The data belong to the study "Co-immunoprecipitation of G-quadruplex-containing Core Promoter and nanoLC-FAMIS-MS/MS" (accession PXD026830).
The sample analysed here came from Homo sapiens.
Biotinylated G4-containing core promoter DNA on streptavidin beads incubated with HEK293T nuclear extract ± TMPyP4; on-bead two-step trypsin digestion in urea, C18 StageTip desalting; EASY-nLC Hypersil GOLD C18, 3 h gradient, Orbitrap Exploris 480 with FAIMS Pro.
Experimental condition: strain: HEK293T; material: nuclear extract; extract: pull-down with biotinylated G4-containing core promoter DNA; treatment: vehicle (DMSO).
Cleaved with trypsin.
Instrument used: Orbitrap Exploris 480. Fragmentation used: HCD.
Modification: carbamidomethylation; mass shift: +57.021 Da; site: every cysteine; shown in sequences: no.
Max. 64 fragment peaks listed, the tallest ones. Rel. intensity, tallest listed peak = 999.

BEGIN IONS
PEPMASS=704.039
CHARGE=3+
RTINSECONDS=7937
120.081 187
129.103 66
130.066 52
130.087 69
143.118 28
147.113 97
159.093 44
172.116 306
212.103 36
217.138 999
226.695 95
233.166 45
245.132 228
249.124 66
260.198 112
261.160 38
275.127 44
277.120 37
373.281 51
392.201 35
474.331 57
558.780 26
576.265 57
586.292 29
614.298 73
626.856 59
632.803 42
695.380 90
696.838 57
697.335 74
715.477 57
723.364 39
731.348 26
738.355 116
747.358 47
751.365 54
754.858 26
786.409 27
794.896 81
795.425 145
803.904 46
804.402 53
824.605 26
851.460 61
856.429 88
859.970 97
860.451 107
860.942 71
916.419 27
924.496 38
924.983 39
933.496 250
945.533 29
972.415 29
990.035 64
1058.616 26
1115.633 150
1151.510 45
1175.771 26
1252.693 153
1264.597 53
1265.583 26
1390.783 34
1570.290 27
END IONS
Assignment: MLFESLHHGLDDIQTLIK
Reliability: 0.99
Formula: C95H152N24O28S
Calculated monoisotopic mass: 2109.0929 Da
Share of listed intensity explained: 60%
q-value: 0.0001
Protein: tRNA (guanine(27)-N(2))-dimethyltransferase (TRMT1L, Q7Z2T5)
Position in protein: 544-561
Observed mass: 2109.095 Da
Annotation: immonium F 120.081, y1-H2O 129.103, y1-NH3 130.087, y1 147.113, a2 217.138, int. LF-CO 233.166, b2 245.132, int. FE-CO 249.124, y2 260.198, int. LF 261.160, int. HH 275.127, int. FE 277.120, y3 373.281, b3 392.201, y4 474.331, y11^2 626.856, y12^2 695.380, y6 715.477, b13^2 754.858, y15^2 859.970, y16-H2O^2 924.496, y16-NH3^2 924.983, y16^2 933.496, y8 945.533, y17^2 990.035, y9 1058.616, y10 1115.633, y11 1252.693